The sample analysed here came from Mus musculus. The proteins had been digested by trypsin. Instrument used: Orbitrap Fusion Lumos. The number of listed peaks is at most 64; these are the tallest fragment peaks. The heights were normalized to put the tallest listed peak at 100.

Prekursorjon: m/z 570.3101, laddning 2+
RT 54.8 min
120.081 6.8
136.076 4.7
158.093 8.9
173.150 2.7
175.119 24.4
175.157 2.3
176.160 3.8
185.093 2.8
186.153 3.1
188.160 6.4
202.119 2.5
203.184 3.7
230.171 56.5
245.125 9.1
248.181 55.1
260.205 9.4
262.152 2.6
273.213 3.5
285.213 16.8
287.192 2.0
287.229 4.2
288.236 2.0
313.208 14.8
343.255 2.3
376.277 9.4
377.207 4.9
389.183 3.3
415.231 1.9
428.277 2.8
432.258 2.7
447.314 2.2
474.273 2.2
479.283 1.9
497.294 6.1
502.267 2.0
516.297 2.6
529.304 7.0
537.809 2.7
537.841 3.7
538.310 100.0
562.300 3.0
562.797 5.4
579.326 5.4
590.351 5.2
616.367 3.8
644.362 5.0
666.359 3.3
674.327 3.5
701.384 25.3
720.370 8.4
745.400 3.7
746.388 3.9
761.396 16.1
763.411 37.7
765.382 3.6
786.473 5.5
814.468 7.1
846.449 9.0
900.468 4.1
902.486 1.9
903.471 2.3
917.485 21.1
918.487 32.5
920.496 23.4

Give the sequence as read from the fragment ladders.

For the precursor at m/z 570.3101 in charge state 2+, the neutral mass is 1138.606 Da.

y series, reading in from the C-terminus, initial value water plus a proton (19.018):
y1 175.119: +156.101 = R
y2 262.152: +87.033 = S
y4 432.258: +170.106 = a mass that would fit A + V, or G + L/I
y5 579.326: +147.068 = F
y6 666.359: +87.033 = S
y7 763.411: +97.052 = P
Intact peptide (MH+) less the final y ion: 376.20 = M(+15.99) with the terminal +229.16

From the N-terminus, the b series, with one proton (1.007) as its origin:
b1 377.207: +376.200 = M(+15.99) with the terminal +229.16
b ion 765.382: +388.175 = an open gap
The last b ion falls 356.22 short of MH+ minus water, which corresponds to an open gap

b 765.382 plus y 432.258 differs from the neutral mass plus two protons by 57.02 = G
b 765.382 plus y 262.152 differs from the neutral mass plus two protons by 113.09 = L/I

The peptide comes out as (tmt)-M(ox)PSFGLSR, calculated mass 1138.601 Da. Telling L from I takes more than these masses.

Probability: 99%
Fragment ions:
* 120.081 = Imm-F
* 158.093 = y1-NH3
* 175.119 = y1
* 230.171 = intact tag
* 245.125 = y2-NH3
* 262.152 = y2
* 377.207 = b1
* 415.231 = y4-NH3
* 432.258 = y4
* 497.294 = b3-CH4SO
* 538.310 = precursor-CH4SO^2
* 562.300 = y5-NH3
* 579.326 = y5
* 644.362 = b4-CH4SO
* 666.359 = y6
* 701.384 = b5-CH4SO
* 745.400 = y7-H2O
* 746.388 = y7-NH3
* 763.411 = y7
* 765.382 = b5
* 814.468 = b6-CH4SO